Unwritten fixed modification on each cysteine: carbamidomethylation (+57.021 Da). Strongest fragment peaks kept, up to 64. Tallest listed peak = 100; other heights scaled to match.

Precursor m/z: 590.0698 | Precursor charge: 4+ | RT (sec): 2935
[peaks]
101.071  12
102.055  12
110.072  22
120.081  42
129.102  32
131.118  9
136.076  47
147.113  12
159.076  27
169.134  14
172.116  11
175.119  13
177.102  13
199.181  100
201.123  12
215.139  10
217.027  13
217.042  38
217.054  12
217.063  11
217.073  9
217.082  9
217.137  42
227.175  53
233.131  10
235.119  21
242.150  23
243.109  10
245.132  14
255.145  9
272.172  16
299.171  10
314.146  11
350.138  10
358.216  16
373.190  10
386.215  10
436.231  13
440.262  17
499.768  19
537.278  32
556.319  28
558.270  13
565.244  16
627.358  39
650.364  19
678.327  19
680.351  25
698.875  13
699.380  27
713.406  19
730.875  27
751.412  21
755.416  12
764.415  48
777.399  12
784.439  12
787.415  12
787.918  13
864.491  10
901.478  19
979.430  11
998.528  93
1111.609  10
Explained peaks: 175.119 -> y1 +R | 272.172 -> y2 +P | 386.215 -> y3 +N | 556.319 -> y5 +GL | 627.358 -> y6 +A | 764.415 -> y7 +H | 901.478 -> y8 +H | 998.528 -> y9 +P | 499.768 -> y9^2 | 1111.609 -> y10 +L | 680.351 -> y12^2 +TM[Oxidation] | 730.875 -> y13^2 +T | 787.415 -> y14^2 +L | 227.175 -> b2 +LL | 358.216 -> b3 +M | 713.406 -> b6 +LQN | 784.439 -> b7 +A | 255.145 -> y2-NH3 | 698.875 -> y13-CH4SO^2 | 755.416 -> y14-CH4SO^2 | 199.181 -> a2 | 215.139 -> internal-LT | 217.137 -> internal-LM-CO | 235.119 -> internal-PH | 242.150 -> internal-LQ | 243.109 -> internal-QN | 245.132 -> internal-LM | 299.171 -> internal-NAL | 314.146 -> internal-QNA | 350.138 -> internal-TTM[Oxidation] | 373.190 -> internal-MLQ | 101.071 -> immonium Q | 110.072 -> immonium H | 787.918 -> y14^2 M+1
Top candidate: LLMLQNALTTM[Oxidation]LPHHAGLNPR
Confidence: very high
Theoretical neutral mass: 2356.2508 Da
Share of listed intensity explained: 60%
Cleavages seen: 15 of 20
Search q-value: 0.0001
Source protein: Cleavage and polyadenylation specificity factor subunit 1 (CPSF1, Q10570)
Species: Homo sapiens
Neutral mass: 2356.250 Da
Order not fixed by the main ion series: L4-N6, T10-M11, G17-L18

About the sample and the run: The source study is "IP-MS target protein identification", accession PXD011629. Peptides were produced with trypsin as the protease. The data were collected using HCD fragmentation.